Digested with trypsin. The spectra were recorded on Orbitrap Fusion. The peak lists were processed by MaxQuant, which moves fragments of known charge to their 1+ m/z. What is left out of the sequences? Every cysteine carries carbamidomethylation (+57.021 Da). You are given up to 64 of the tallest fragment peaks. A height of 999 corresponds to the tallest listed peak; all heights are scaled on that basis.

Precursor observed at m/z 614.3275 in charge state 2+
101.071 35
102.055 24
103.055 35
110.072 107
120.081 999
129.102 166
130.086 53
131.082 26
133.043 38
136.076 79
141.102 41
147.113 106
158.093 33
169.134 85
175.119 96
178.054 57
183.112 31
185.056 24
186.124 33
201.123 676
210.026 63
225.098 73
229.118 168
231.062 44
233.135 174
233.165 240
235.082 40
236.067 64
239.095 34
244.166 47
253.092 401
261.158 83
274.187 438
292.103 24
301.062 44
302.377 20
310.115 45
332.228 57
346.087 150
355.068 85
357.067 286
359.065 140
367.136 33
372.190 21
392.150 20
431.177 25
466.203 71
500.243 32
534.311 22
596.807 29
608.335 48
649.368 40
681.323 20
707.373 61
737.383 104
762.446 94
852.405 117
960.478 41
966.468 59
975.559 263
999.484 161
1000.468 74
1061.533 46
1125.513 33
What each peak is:
y1 +R: 175.119
y2 +V: 274.187
y5 +FLD: 649.368
y6 +I: 762.446
y9 +GGV: 975.559
b2 +DH: 253.092
b3 +G: 310.115
b4 +G: 367.136
b5 +V: 466.203
y1-NH3: 158.093
y3-NH3: 372.190
b2-H2O: 235.082
b3-H2O: 292.103
a2: 225.098
LD-CO internal: 201.123
LD internal: 229.118
IF-CO internal: 233.165
IF internal: 261.158
immonium H: 110.072
immonium F: 120.081
Ranked matches:
* DHGGVIFLDVR (prob. 99%)
PTMs: none | Calculated monoisotopic mass: 1226.6408 Da | Precursor error: -0.3 ppm | Matched intensity: 57% | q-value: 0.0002